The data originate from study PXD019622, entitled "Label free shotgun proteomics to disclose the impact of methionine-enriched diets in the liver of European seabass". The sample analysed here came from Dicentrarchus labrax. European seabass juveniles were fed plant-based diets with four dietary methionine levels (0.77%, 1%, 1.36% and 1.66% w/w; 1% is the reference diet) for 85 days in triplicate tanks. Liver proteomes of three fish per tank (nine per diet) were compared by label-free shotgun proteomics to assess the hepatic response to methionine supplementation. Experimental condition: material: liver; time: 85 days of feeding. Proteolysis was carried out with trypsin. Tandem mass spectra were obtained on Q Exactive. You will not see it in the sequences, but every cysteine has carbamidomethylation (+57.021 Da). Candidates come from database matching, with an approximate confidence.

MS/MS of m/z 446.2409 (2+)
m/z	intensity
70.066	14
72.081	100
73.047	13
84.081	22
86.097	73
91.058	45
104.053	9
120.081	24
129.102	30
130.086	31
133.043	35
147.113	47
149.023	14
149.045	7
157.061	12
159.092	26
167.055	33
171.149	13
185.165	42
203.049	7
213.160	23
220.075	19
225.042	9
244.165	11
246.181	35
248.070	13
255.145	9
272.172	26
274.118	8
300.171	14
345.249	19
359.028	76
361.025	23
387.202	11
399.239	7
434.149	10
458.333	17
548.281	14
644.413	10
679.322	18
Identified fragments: 147.11 -> y1 +K, 246.18 -> y2 +V, 345.25 -> y3 +V, 458.33 -> y4 +L, 644.41 -> y5 +W, 248.07 -> b2 +CS, 434.15 -> b3 +W, 129.10 -> y1-18, 130.09 -> y1-17, 133.04 -> a1, 220.08 -> a2, 185.17 -> internal LV-28, 213.16 -> internal LV, 274.12 -> internal SW, 300.17 -> internal WL, 387.20 -> internal SWL, 399.24 -> internal WLV, 72.08 -> imm(V), 84.08 -> imm(K-17), 86.10 -> imm(L/I), 159.09 -> imm(W)
Suggested sequence: CSWLVVK
Assignment confidence: 0.99
Modifications: only the fixed ones; Precursor mass error: -1.3 ppm; Explained intensity: 61%; Cleavages seen: 5 of 6; Residues the ladder does not order: C1-S2